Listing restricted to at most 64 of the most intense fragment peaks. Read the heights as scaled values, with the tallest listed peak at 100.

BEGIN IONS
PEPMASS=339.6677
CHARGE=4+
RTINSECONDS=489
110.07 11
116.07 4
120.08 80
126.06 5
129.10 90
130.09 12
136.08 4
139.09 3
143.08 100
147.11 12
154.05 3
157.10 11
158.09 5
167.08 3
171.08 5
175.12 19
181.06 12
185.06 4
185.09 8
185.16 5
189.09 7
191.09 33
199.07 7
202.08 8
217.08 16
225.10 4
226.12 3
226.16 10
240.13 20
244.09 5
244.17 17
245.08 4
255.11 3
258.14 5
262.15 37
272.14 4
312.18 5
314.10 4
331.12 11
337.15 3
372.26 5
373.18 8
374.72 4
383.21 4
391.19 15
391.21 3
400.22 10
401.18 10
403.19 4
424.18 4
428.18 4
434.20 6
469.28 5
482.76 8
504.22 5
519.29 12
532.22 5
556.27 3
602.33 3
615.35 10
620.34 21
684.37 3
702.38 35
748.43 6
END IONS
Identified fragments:
- 175.12: y1 +R
- 262.15: y2 +S
- 391.19: y3 +E
- 519.29: y4 +K
- 620.34: y5 +T
- 748.43: y6 +K
- 374.72: y6^2
- 482.76: y8^2 +SE
- 158.09: y1-17
- 373.18: y3-18
- 602.33: y5-18
- 120.08: F immonium
Top candidate: FDESEKTKESR [99%]
Calculated mass: 1354.6365 Da
Precursor mass error: +3.8 ppm
Matched intensity: 27%
Source protein: Endoplasmin (Hsp90b1, P08113)
Organism: Mus musculus
Neutral mass: 1354.642 Da
Order not shown by the fragments: F1-E3, S4-E5

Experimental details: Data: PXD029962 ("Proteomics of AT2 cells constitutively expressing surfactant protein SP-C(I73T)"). In terms of species, the sample is from Mus musculus. The sample: strain: C57BL/6J; material: isolated lung alveolar type 2 cells; genotype: wild type (WT/CreERT). Proteolysis: trypsin. Note that the data were acquired on Q Exactive HF with HCD fragmentation.